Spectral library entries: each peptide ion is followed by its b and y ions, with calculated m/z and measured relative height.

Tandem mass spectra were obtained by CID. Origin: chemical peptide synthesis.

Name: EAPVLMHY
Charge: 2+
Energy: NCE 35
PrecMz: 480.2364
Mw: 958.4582
peaks:
  - [182.081, 50, "y1"]
  - [201.087, 30, "b2"]
  - [319.140, 120, "y2"]
  - [380.197, 999, "y6(2+)"]
  - [389.699, 30, "b7(2+)"]
  - [450.181, 420, "y3"]
  - [510.292, 10, "b5"]
  - [563.265, 430, "y4"]
  - [662.333, 20, "y5"]
  - [759.386, 130, "y6"]
  - [778.392, 40, "b7"]

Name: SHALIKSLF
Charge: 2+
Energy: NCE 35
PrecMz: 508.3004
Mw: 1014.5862
peaks:
  - [166.086, 130, "y1"]
  - [225.098, 789, "b2"]
  - [279.170, 70, "y2"]
  - [296.135, 420, "b3"]
  - [325.703, 100, "b6(2+)"]
  - [360.736, 10, "y6(2+)"]
  - [366.202, 20, "y3"]
  - [369.219, 40, "b7(2+)"]
  - [409.219, 290, "b4"]
  - [425.761, 430, "b8(2+)"]
  - [464.784, 240, "y8(2+)"]
  - [494.297, 290, "y4"]
  - [522.303, 420, "b5"]
  - [607.381, 310, "y5"]
  - [650.398, 120, "b6"]
  - [720.465, 420, "y6"]
  - [737.430, 80, "b7"]
  - [791.503, 999, "y7"]
  - [850.515, 140, "b8"]

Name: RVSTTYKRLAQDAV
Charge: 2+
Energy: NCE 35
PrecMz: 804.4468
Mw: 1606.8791
peaks:
  - [496.785, 250, "b8(2+)"]
  - [545.304, 250, "b5"]
  - [553.327, 250, "b9(2+)"]
  - [652.875, 500, "b11(2+)"]
  - [676.862, 250, "y12(2+)"]
  - [708.367, 375, "b6"]
  - [710.389, 999, "b12(2+)"]
  - [726.396, 250, "y13(2+)"]
  - [745.907, 999, "b13(2+)"]
  - [772.431, 250, "y7"]
  - [836.462, 250, "b7"]
  - [1352.717, 125, "y12"]
  - [1451.785, 250, "y13"]

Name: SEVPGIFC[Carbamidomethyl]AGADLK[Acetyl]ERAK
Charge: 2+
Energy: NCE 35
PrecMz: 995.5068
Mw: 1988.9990
peaks:
  - [374.251, 10, "y3"]
  - [503.294, 10, "y4"]
  - [583.309, 10, "b6"]
  - [673.399, 20, "y5"]
  - [704.356, 30, "y12(2+)"]
  - [730.377, 20, "b7"]
  - [760.898, 20, "y13(2+)"]
  - [786.483, 140, "y6"]
  - [789.409, 20, "y14(2+)"]
  - [837.935, 999, "y15(2+)"]
  - [887.469, 230, "y16(2+)"]
  - [890.408, 20, "b8"]
  - [901.510, 50, "y7"]
  - [922.454, 20, "b17(2+)"]
  - [961.445, 20, "b9"]
  - [972.547, 40, "y8"]
  - [1029.569, 90, "y9"]
  - [1089.503, 10, "b11"]
  - [1100.606, 70, "y10"]
  - [1204.530, 30, "b12"]
  - [1260.636, 100, "y11"]
  - [1407.705, 140, "y12"]
  - [1577.810, 20, "y14"]
  - [1616.762, 10, "b15"]
  - [1674.863, 60, "y15"]

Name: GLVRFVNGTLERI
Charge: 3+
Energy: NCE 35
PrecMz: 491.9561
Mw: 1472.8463
peaks:
  - [171.113, 83, "b2"]
  - [265.668, 250, "y4(2+)"]
  - [316.192, 166, "y5(2+)"]
  - [336.713, 416, "b6(2+)"]
  - [393.735, 250, "b7(2+)"]
  - [401.725, 250, "y7(2+)"]
  - [417.246, 833, "y3"]
  - [422.245, 166, "b8(2+)"]
  - [426.282, 583, "b4"]
  - [472.769, 583, "b9(2+)"]
  - [529.311, 333, "b10(2+)"]
  - [530.330, 833, "y4"]
  - [593.833, 166, "b11(2+)"]
  - [602.844, 166, "y10(2+)"]
  - [631.377, 166, "y5"]
  - [652.378, 833, "y11(2+)"]
  - [671.883, 250, "b12(2+)"]
  - [672.419, 999, "b6"]
  - [688.399, 166, "y6"]
  - [786.462, 166, "b7"]
  - [802.442, 166, "y7"]

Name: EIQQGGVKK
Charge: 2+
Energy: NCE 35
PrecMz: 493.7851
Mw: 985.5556
peaks:
  - [147.113, 125, "y1"]
  - [429.264, 375, "y8(2+)"]
  - [488.319, 999, "y5"]
  - [616.378, 375, "y6"]
  - [712.362, 125, "b7"]
  - [744.436, 500, "y7"]

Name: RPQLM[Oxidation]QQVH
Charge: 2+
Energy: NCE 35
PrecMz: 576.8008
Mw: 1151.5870
peaks:
  - [254.161, 80, "b2"]
  - [255.145, 100, "y2"]
  - [321.673, 10, "b5(2+)"]
  - [382.220, 20, "b3"]
  - [383.204, 20, "y3"]
  - [385.703, 30, "b6(2+)"]
  - [386.195, 10, "y6(2+)"]
  - [449.732, 170, "b7(2+)"]
  - [495.304, 60, "b4"]
  - [498.750, 20, "y8(2+)"]
  - [499.266, 190, "b8(2+)"]
  - [511.262, 40, "y4"]
  - [642.339, 80, "b5"]
  - [658.298, 30, "y5"]
  - [770.398, 100, "b6"]
  - [771.382, 30, "y6"]
  - [898.456, 180, "b7"]
  - [899.440, 130, "y7"]
  - [996.493, 40, "y8"]
  - [997.525, 999, "b8"]

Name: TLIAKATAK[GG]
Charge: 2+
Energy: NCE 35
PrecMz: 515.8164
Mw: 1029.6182
peaks:
  - [215.139, 410, "b2"]
  - [261.156, 360, "y1"]
  - [328.223, 170, "b3"]
  - [332.193, 300, "y2"]
  - [352.208, 20, "y6(2+)"]
  - [399.260, 120, "b4"]
  - [408.751, 549, "y7(2+)"]
  - [433.241, 80, "y3"]
  - [465.293, 60, "y8(2+)"]
  - [504.278, 190, "y4"]
  - [527.355, 30, "b5"]
  - [598.392, 80, "b6"]
  - [632.373, 160, "y5"]
  - [699.440, 240, "b7"]
  - [703.410, 599, "y6"]
  - [770.477, 320, "b8"]
  - [816.494, 999, "y7"]